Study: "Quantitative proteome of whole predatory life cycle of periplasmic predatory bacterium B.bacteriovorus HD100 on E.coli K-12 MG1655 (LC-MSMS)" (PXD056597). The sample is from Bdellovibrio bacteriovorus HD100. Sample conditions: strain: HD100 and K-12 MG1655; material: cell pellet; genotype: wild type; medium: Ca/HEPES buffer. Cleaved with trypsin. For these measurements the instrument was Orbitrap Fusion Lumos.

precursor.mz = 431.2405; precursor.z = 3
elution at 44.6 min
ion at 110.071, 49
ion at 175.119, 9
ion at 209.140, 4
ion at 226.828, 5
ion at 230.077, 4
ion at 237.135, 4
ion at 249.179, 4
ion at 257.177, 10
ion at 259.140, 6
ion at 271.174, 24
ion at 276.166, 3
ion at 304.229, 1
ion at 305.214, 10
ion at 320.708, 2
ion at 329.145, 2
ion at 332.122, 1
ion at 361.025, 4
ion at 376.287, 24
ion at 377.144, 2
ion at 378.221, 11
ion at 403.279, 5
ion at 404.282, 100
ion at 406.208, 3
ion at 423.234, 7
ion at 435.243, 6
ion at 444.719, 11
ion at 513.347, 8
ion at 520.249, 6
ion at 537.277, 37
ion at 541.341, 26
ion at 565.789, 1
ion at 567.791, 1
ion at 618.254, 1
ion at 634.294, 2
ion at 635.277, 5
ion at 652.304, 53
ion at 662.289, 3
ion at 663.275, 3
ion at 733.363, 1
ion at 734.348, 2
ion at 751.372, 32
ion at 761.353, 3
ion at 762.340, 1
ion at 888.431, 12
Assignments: 175.119: y1 +R; 276.166: y2 +T; 423.234: y3 +F; 537.277: y4 +N; 652.304: y5 +D; 751.372: y6 +V; 888.431: y7 +H; 444.719: y7(2+); 404.282: b1 +[+304.2071]-V; 541.341: b2 +H; 271.174: b2(2+); 320.708: b3(2+) +V; 378.221: b4(2+) +D; 435.243: b5(2+) +N; 259.140: y2-NH3; 406.208: y3-NH3; 520.249: y4-NH3; 634.294: y5-H2O; 635.277: y5-NH3; 733.363: y6-H2O; 734.348: y6-NH3; 376.287: a1; 513.347: a2; 209.140: int HV-CO; 230.077: int DN; 237.135: int HV; 329.145: int VDN; 377.144: int DNF; 110.071: H immonium; 305.214: tag ion
Proposed peptide: [+304.2071]-VHVDNFTR
Estimated probability: 99%
PTMs: a TMTpro tag on the N-terminus | Elemental formula: C51[13C]7H91N15[15N]2O16 | Calculated mass: 1290.7005 Da | Error: -0.7 ppm | Intensity explained: 91% | Cleavages seen: 7 of 7 | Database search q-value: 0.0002 | Residues whose order the peaks leave open: none